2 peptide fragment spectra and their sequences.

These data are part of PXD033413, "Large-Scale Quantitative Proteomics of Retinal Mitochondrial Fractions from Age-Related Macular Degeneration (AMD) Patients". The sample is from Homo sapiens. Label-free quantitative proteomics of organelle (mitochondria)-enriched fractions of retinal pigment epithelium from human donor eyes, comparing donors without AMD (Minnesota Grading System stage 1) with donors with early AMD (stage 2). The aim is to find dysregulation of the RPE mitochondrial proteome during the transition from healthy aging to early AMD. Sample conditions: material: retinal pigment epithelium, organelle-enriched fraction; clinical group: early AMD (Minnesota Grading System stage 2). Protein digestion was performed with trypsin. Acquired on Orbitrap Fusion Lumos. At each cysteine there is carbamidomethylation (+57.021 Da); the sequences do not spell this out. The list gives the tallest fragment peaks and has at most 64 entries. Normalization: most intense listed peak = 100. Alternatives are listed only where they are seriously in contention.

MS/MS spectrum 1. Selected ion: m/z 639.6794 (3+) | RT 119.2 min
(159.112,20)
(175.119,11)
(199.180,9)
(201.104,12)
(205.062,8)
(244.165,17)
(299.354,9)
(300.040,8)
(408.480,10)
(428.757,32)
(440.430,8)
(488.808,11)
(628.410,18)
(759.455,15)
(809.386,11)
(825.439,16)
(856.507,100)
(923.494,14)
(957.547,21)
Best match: SVGM[+15.9949]IAGGTGITPMLQVIR
Reliability: 90%
Assigned peaks: 159.112 a2, 175.119 y1, 205.062 internal-GM[+15.9949], 428.757 y7(2+), 628.410 y5, 759.455 y6, 856.507 y7, 957.547 y8

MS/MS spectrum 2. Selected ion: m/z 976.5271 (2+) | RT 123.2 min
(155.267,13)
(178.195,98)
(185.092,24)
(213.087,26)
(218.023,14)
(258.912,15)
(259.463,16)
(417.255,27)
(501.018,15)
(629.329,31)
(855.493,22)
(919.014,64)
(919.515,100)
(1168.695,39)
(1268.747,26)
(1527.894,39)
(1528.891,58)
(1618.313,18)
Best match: DPPDPYVSLLLLPDKNR
Reliability: 90%
Assigned peaks: 185.092 a2, 213.087 b2, 417.255 y3, 629.329 y5, 855.493 y7, 919.014 y16(2+), 919.515 y16(2+) M+1, 1168.695 y10, 1527.894 y13, 1528.891 y13 M+1